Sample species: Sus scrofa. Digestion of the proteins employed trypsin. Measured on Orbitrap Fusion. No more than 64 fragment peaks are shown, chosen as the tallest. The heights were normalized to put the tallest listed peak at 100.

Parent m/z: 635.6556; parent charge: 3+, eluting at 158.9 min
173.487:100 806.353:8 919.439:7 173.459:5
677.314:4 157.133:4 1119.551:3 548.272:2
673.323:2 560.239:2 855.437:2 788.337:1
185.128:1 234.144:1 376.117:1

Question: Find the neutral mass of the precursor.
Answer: 1903.945 Da; that is (m/z − 1.00728) times 3.

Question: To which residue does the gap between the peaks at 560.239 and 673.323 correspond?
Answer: Taking the difference yields 113.084, in agreement with leucine or isoleucine (L/I), residue mass 113.084.

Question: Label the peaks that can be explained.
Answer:
- y2, 234.14
- y5, 548.27
- y6, 677.31
- y7, 806.35
- y8, 919.44
- y10, 1119.55
- b2, 185.13
- b5, 560.24
- b6, 673.32
- y7-H2O, 788.34
- b8-H2O, 855.44
- a2, 157.13
- int VDC(cm), 376.12

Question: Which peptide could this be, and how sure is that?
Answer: AIVDC(cm)IISIIEENAESK
P(correct): 99%
Other possibilities: none

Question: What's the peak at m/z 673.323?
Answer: m/z 673.323 corresponds to b6, i.e. the first 6 residues (AIVDCI), charge 1+.

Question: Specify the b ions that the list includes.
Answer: b2, b5 and b6.